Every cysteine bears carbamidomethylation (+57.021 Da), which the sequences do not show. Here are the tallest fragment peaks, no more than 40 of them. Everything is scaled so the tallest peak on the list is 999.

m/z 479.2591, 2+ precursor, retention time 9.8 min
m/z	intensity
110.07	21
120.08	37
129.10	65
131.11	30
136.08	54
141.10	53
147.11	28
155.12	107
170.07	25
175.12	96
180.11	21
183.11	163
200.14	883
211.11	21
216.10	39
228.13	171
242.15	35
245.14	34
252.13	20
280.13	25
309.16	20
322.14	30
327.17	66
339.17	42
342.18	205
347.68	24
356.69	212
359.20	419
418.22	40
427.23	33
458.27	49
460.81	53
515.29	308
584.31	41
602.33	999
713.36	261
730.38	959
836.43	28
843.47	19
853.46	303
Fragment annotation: 175.12 is y1, 359.20 is y3, 458.27 is y4, 515.29 is y5, 602.33 is y6, 730.38 is y7, 843.47 is y8, 228.13 is b2, 342.18 is y3-NH3, 584.31 is y6-H2O, 713.36 is y7-NH3, 356.69 is y7-H2O++, 211.11 is b2-NH3, 339.17 is b3-NH3, 200.14 is a2, 242.15 is internal LQ
Sequence: NLQSGVPSR
Match confidence: almost certain, 99%
Modifications: none; Monoisotopic mass: 956.5039 Da; Bond coverage: 7 of 8; Source protein: Probable non-functional immunoglobulinn kappa variable 1-37 (IGKV1-37, A0A075B6S9); Residues: 75-83; Protein's organism: Homo sapiens; Cleavage: one end was not made by the enzyme; Order taken from the database: P7-S8

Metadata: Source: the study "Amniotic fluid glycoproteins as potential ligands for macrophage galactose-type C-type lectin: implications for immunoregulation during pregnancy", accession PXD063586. The origin of the sample is Homo sapiens. Sample details: material: amniotic fluid. Digestion enzyme: trypsin. Run on Orbitrap Exploris 480.